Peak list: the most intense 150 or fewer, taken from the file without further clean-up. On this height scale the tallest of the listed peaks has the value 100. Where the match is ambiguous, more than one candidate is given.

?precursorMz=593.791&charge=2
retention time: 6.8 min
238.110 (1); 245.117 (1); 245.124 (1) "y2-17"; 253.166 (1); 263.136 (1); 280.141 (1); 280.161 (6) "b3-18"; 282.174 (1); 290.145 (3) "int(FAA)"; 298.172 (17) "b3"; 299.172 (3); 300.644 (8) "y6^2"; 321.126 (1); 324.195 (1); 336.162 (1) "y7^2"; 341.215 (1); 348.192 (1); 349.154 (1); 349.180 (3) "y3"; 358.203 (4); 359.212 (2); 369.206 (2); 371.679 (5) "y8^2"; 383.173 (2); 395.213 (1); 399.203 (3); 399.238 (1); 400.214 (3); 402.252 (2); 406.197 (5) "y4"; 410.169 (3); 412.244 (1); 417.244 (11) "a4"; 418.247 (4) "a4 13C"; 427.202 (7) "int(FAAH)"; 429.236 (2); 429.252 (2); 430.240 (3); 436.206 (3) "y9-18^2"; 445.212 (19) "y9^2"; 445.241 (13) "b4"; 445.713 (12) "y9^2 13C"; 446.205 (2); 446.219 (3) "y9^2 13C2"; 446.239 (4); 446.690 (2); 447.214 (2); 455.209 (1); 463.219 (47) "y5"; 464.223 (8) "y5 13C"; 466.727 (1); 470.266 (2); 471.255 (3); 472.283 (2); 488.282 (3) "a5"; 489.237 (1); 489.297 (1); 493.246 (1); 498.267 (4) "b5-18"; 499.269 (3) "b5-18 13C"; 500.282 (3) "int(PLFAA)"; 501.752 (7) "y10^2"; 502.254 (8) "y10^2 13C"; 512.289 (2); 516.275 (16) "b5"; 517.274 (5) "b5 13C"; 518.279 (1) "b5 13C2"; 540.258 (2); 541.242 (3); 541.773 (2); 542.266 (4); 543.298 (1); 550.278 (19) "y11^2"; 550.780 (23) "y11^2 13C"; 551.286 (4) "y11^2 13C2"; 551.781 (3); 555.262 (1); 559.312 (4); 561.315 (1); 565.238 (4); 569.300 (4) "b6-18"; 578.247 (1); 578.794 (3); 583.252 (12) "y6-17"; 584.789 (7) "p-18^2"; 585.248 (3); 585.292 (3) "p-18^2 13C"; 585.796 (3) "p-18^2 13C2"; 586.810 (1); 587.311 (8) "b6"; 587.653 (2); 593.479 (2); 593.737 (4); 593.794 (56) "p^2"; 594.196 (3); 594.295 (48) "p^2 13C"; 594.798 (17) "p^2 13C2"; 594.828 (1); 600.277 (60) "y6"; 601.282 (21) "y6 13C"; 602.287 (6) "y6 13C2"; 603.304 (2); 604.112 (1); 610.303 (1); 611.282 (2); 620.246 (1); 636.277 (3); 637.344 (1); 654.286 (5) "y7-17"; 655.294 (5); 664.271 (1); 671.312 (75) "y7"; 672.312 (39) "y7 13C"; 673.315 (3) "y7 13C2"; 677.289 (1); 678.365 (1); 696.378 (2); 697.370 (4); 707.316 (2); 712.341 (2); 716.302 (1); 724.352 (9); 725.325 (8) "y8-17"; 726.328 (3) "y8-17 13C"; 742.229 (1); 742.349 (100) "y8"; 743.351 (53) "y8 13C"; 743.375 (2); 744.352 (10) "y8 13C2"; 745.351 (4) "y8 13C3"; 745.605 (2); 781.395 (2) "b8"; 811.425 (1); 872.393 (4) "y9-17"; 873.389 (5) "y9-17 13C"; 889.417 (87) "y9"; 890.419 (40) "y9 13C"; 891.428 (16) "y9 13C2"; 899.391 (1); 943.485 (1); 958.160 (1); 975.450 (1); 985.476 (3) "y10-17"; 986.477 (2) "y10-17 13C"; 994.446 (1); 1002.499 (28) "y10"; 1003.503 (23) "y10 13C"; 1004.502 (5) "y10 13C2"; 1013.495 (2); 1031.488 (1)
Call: SPLFAAHGGSSR
Confidence: 99%
Other possibilities: none
Bond coverage: 9 of 11; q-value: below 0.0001; Measured neutral mass: 1185.567 Da

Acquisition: Enzyme: trypsin. Analysis was carried out on timsTOF Pro.